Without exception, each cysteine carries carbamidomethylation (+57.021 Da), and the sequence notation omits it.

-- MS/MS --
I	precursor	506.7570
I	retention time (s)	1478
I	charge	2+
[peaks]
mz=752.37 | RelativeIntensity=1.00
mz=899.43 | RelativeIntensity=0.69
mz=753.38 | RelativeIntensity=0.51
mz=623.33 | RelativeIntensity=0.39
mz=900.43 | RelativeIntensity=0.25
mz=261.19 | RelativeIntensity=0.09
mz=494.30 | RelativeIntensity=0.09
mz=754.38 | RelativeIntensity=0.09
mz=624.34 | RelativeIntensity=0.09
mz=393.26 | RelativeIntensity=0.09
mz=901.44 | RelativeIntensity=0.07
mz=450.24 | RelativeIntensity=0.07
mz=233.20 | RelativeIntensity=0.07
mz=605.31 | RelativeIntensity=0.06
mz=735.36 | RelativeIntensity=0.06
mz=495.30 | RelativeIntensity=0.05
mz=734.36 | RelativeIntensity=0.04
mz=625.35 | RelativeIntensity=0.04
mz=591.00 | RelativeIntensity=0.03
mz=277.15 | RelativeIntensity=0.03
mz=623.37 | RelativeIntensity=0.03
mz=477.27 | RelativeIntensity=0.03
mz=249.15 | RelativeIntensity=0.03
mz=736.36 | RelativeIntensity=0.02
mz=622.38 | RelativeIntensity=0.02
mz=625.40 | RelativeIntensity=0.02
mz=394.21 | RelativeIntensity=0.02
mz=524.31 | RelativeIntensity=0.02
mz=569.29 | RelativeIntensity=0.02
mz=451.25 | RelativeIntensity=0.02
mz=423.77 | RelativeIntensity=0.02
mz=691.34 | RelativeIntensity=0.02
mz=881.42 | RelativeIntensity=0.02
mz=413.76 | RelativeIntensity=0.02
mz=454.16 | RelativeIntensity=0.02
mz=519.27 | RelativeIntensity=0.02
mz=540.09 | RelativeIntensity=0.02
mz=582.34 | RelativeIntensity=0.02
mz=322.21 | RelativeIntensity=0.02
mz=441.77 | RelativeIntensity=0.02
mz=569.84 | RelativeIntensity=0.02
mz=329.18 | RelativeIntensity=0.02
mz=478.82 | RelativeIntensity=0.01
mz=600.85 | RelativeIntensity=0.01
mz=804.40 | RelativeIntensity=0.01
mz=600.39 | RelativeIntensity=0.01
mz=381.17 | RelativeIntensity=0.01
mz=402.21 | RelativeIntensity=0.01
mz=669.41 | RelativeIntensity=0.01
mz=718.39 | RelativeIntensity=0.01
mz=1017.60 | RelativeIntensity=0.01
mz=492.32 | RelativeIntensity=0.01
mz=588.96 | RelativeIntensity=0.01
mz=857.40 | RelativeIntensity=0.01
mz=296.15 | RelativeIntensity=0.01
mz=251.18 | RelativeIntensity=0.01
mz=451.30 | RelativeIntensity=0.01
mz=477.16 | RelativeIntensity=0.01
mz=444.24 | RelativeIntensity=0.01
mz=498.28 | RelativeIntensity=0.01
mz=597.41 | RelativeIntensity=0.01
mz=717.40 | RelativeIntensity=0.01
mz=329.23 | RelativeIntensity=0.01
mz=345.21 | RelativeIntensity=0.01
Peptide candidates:
* IFEETARF 99%
Modifications: none
Molecular formula: C47H69N11O14
Theoretical neutral mass: 1011.5025 Da
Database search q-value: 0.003
Measured neutral mass: 1011.499 Da
Peak annotations:
a2 233.20
b2 261.19
y3 393.26
y3+i 394.21
y7^2 450.24
y4-NH3 477.27
y4 494.30
y5-H2O 605.31
y5 623.33
y6-H2O 734.36
y6-NH3 735.36
y6-NH3+i 736.36
y6 752.37
y6+i 753.38
y7 899.43
y7+i 900.43

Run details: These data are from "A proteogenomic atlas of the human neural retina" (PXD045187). The material is from Homo sapiens. Experimental condition: material: neural retina; clinical group: healthy (no visual impairment). Proteins were digested with chymotrypsin. The mass spectrometer was timsTOF Pro 2. Expect fragment mass errors of up to 0.5 m/z.